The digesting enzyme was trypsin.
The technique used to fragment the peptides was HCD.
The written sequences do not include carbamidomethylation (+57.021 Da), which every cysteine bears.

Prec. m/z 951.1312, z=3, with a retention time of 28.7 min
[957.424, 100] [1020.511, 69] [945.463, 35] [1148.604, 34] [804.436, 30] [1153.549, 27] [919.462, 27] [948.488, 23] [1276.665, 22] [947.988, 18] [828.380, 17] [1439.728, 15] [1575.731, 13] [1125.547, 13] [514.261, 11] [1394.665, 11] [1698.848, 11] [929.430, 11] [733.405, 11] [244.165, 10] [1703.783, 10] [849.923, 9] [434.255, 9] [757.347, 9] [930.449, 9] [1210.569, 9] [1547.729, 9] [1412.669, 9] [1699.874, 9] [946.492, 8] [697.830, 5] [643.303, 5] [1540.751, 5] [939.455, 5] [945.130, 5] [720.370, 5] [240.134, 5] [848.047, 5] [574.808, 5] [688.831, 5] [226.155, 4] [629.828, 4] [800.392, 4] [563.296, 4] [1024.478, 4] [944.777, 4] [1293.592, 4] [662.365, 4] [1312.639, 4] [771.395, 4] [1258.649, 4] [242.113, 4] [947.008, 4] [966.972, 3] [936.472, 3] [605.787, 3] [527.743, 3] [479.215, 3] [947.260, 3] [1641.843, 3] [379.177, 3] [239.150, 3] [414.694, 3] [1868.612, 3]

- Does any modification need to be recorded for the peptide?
  No, none.

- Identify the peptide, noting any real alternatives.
  LREDENAEPVGTTYQKTDAAVEMKR (confidence 99%)

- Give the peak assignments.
  b6^2+ 379.177; b7^2+ 414.694; y3 434.255; b8^2+ 479.215; b4 514.261; b9^2+ 527.743; y4 563.296; y10^2+ 574.808; b11^2+ 605.787; y11-H2O^2+ 629.828; b5 643.303; y5 662.365; b13-H2O^2+ 697.830; y12^2+ 720.370; y6 733.405; b6 757.347; a7 800.392; y7 804.436; b7 828.380; y15^2+ 849.923; y8 919.462; a8 929.430; p-H2O^3+ 945.130; p-NH3^3+ 945.463; y17^2+ 947.988; y17^2+ 13C 948.488; b8 957.424; b17^2+ 966.972; y9 1020.511; b18^2+ 1024.478; a10 1125.547; y10 1148.604; b10 1153.549; b11 1210.569; y11-H2O 1258.649; y11 1276.665; b12-H2O 1293.592; b13-H2O 1394.665; b13 1412.669; y12 1439.728; a14 1547.729; b14 1575.731; y14 1641.843; y15 1698.848; b15 1703.783